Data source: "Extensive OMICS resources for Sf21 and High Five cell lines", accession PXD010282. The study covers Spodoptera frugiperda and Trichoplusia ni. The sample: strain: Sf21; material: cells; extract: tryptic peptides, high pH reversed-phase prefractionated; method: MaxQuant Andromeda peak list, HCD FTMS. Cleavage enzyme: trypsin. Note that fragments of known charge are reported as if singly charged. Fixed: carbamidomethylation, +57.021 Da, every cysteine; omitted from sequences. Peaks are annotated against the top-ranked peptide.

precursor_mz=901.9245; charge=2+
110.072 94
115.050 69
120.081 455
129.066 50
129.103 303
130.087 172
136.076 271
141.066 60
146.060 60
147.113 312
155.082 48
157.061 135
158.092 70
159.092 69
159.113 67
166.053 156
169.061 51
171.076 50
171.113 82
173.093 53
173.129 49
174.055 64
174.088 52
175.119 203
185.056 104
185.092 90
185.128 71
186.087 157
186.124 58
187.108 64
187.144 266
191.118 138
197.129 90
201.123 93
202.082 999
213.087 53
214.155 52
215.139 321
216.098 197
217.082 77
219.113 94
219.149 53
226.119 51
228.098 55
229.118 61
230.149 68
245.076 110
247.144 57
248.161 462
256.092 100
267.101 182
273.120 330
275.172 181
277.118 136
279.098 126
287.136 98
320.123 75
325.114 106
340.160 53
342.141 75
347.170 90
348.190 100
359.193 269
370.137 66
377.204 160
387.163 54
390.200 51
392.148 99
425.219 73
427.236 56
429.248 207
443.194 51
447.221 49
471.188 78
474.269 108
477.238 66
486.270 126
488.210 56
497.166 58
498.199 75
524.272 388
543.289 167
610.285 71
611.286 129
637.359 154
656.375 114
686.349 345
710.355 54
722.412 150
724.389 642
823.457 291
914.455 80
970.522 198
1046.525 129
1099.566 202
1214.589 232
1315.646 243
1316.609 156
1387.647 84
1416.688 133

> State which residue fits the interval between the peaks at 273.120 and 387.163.
It works out to 114.043, which fits asparagine (N) (residue mass 114.043).

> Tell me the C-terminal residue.
Lysine (K)

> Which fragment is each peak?
- Imm-F, 120.081
- y1-H2O, 129.103
- y1-NH3, 130.087
- y1, 147.113
- int(NA-CO), 158.092
- int(VS-CO), 159.113
- int(SL-CO), 173.129
- a2, 174.088
- b2-NH3, 185.056
- int(NA), 186.087
- int(VS), 187.108
- int(SL), 201.123
- b2, 202.082
- int(NT), 216.098
- int(TD), 217.082
- int(FV-CO), 219.149
- y2-H2O, 230.149
- int(DE), 245.076
- int(FV), 247.144
- y2, 248.161
- b3-NH3, 256.092
- b3, 273.120
- int(EF), 277.118
- int(ANT), 287.136
- int(SLF), 348.190
- y3-H2O, 359.193
- b4-NH3, 370.137
- y3, 377.204
- b4, 387.163
- int(LFE), 390.200
- int(DEF), 392.148
- b5-NH3, 471.188
- int(SLFE), 477.238
- b5, 488.210
- y4, 524.272
- y5, 637.359
- y6, 724.389
- y7, 823.457
- y8, 970.522
- y9, 1099.566
- y10, 1214.589
- y11, 1315.646
- y12, 1416.688

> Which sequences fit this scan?
  SNANTTDEFVSLFETK: 99%

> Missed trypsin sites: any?
No, none.

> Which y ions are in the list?
y1, y2, y3, y4, y5, y6, y7, y8, y9, y10, y11 and y12.

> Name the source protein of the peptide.
SFRICE_003667 (SFRICE_003667, A0A2H1V2D5, Spodoptera frugiperda), residues 2067 to 2082; number of other genes with the same peptide: 1.